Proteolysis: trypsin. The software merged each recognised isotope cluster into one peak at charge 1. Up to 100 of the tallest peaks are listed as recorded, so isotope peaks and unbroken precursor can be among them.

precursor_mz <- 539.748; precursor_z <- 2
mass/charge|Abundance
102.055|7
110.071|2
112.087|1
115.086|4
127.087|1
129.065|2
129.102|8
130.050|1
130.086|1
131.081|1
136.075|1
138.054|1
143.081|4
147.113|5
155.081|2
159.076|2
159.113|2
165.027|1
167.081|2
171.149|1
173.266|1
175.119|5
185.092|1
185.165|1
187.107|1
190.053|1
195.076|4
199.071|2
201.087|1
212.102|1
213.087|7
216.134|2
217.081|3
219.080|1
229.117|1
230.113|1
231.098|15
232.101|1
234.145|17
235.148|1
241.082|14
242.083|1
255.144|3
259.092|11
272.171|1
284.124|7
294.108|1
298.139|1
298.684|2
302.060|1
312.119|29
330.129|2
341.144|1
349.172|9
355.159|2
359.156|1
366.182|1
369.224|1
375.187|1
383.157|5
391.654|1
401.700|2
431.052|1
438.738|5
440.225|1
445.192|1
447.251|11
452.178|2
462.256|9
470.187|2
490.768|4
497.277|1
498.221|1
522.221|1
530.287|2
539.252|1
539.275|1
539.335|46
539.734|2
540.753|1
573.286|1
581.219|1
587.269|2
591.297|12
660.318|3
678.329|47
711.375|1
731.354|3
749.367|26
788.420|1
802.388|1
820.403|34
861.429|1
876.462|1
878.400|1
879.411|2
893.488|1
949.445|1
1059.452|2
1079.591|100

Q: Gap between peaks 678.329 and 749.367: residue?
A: The residue matching the gap of 71.038 is alanine (A), residue mass 71.037.

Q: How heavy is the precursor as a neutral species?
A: It comes to 1077.481 Da, via (m/z − 1.00728) × 2.

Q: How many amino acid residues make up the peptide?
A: It has 10 residues.

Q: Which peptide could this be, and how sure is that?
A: EEAASELDSK
ID confidence: firm

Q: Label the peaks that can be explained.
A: 147.113 [y(1)] | 234.145 [y(2)] | 349.172 [y(3)] | 462.256 [y(4)] | 591.297 [y(5)] | 678.329 [y(6)] | 749.367 [y(7)] | 375.187 [y(7) 2+] | 820.403 [y(8)] | 949.445 [y(9)] | 259.092 [b(2)] | 330.129 [b(3)] | 129.102 [y(1)-H2O] | 130.086 [y(1)-NH3] | 216.134 [y(2)-H2O] | 573.286 [y(5)-H2O] | 660.318 [y(6)-H2O] | 731.354 [y(7)-H2O] | 366.182 [y(7)-H2O 2+] | 802.388 [y(8)-H2O] | 401.700 [y(8)-H2O 2+] | 241.082 [b(2)-H2O] | 312.119 [b(3)-H2O] | 383.157 [b(4)-H2O] | 470.187 [b(5)-H2O] | 102.055 [a(1)] | 231.098 [a(2)] | 115.086 [internal AA-CO] | 131.081 [internal AS-CO] | 143.081 [internal AA] | 159.076 [internal AS] | 199.071 [internal SE-H2O] | 201.087 [internal EA] | 212.102 [internal AAS-H2O] | 217.081 [internal SE] | 229.117 [internal LD] | 230.113 [internal AAS] | 359.156 [internal EAAS] | 445.192 [internal SELD] | 232.101 [a(2) M+1] | 235.148 [y(2) M+1] | 242.083 [b(2)-H2O M+1]

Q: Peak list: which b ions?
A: b2 and b3.

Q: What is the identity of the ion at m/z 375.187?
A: The ion y(7) 2+ accounts for m/z 375.187: the last 7 residues (ASELDSK), charge 2+.

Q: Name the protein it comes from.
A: Elongation factor Ts, mitochondrial (LOC104245598, A0A1U7Y8T5, Nicotiana sylvestris), residues 329 to 338; number of other genes with the same peptide: 2.